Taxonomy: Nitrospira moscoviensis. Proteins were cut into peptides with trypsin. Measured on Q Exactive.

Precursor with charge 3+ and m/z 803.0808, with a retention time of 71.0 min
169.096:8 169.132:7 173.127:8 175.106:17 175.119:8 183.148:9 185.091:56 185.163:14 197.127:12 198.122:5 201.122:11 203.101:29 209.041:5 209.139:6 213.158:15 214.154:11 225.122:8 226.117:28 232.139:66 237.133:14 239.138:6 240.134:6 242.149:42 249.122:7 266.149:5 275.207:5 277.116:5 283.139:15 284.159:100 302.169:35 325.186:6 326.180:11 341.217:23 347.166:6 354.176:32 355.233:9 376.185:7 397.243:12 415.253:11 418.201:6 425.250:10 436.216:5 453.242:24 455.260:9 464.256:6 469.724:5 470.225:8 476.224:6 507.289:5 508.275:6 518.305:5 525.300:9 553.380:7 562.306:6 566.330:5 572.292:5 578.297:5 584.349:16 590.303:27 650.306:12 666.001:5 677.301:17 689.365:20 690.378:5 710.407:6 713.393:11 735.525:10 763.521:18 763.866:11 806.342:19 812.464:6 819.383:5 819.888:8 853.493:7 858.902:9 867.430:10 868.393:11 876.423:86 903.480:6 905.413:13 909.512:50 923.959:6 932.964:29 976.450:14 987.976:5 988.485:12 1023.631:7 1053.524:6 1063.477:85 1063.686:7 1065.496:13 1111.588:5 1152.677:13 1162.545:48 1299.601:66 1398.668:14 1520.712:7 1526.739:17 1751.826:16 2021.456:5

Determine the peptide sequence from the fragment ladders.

Precursor m/z = 803.0808, charge = 3+, neutral mass = 2406.221 Da.

y series, read from the C-terminus, beginning at water plus a proton (19.018):
y1 175.119: +156.101 = R
y2 232.139: +57.020 = G
y3 347.166: +115.027 = D
y4 418.201: +71.035 = A
y6 677.301: +259.100 = a gap, perhaps C(+57.02) + V, or M + Q
y7 806.342: +129.041 = E
y8 905.413: +99.071 = V
y9 976.450: +71.037 = A
y10 1063.477: +87.027 = S
y11 1162.545: +99.068 = V
y12 1299.601: +137.056 = H
y13 1398.668: +99.067 = V
y(n) 1526.739: +128.071 = a gap, perhaps Q, or A + G
Spacing between the final y ion and MH+: 880.49 = an unread stretch

b ions in order from the N-terminus, measured from a proton (1.007):
b2 203.101: +202.094 = a gap, perhaps A + M, or T + T
b3 302.169: +99.068 = V
b4 415.253: +113.084 = L/I

Given the precursor mass, the b ion at 415.253 and the y ion at 1526.739 break bonds that are 466.24 apart: an unread stretch

What the steps support is <202.094>VL<466.24><128.071>VHVSAVE<259.100>ADGR; they leave the rest open. L = Leu or Ile.

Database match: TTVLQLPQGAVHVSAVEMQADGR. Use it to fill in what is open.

202.094 Da is TT, whose residues add up to 202.095.
466.24 Da is QLPQ, whose residues add up to 466.254.
128.071 Da is GA, whose residues add up to 128.059.
259.100 Da is MQ, whose residues add up to 259.099.
Whole peptide: calculated 2406.233 Da, measured 2406.221.

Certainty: very strong
Fragment ions: 175.119 (y1) | 232.139 (y2) | 347.166 (y3) | 418.201 (y4) | 677.301 (y6) | 806.342 (y7) | 905.413 (y8) | 976.450 (y9) | 1063.477 (y10) | 1162.545 (y11) | 1299.601 (y12) | 650.306 (y12++) | 1398.668 (y13) | 1526.739 (y15) | 763.866 (y15++) | 1751.826 (y17) | 876.423 (y17++) | 932.964 (y18++) | 1053.524 (y20++) | 203.101 (b2) | 302.169 (b3) | 415.253 (b4) | 819.383 (y16-NH3++) | 923.959 (y18-H2O++) | 988.485 (y19-NH3++) | 185.091 (b2-H2O) | 284.159 (b3-H2O) | 397.243 (b4-H2O) | 525.300 (b5-H2O) | 175.106 (a2) | 173.127 (int TV-CO) | 185.163 (int VL-CO) | 198.122 (int PQ-CO) | 201.122 (int TV) | 209.139 (int VH-CO) | 213.158 (int VL) | 214.154 (int LQ-CO) | 226.117 (int PQ) | 237.133 (int VH) | 242.149 (int LQ) | 283.139 (int PQG) | 341.217 (int VLQ) | 354.176 (int PQGA) | 355.233 (int LQL) | 453.242 (int PQGAV) | 590.303 (int PQGAVH) | 819.888 (y16-NH3++ 13C)